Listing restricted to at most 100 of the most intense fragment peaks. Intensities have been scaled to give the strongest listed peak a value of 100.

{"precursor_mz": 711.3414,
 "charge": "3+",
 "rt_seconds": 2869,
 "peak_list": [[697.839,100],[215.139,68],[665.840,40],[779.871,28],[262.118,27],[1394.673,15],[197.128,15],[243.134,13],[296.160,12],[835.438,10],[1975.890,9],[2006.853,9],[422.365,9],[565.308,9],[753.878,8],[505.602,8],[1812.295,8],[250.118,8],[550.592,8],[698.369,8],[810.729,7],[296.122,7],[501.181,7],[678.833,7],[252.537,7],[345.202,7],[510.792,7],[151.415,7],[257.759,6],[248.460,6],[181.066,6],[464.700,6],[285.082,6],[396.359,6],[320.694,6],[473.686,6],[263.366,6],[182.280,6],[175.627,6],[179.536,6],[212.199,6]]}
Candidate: ELAFNYPSEM(+15.99)VNGVFDRK
Conf.: uncertain, 60%
Precursor neutral mass: 2131.002 Da
Labelled peaks: 565.308 -> y4+, 835.438 -> y7+, 1394.673 -> y12+, 697.839 -> y12++, 243.134 -> b2+, 665.840 -> y12-CH4SO++, 296.160 -> b3-H2O+, 215.139 -> a2+, 262.118 -> int. FN

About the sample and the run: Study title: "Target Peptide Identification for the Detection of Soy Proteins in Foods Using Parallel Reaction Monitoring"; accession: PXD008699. The sample analysed here came from Glycine max. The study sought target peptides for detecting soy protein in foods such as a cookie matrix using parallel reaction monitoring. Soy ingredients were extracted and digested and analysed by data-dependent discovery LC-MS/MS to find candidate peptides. Conditions of this sample: material: seed (soy ingredient); extract: Tris-HCl urea DTT PVPP buffer, tryptic digest. Proteins were digested with trypsin. Data were collected with HCD fragmentation on Q Exactive.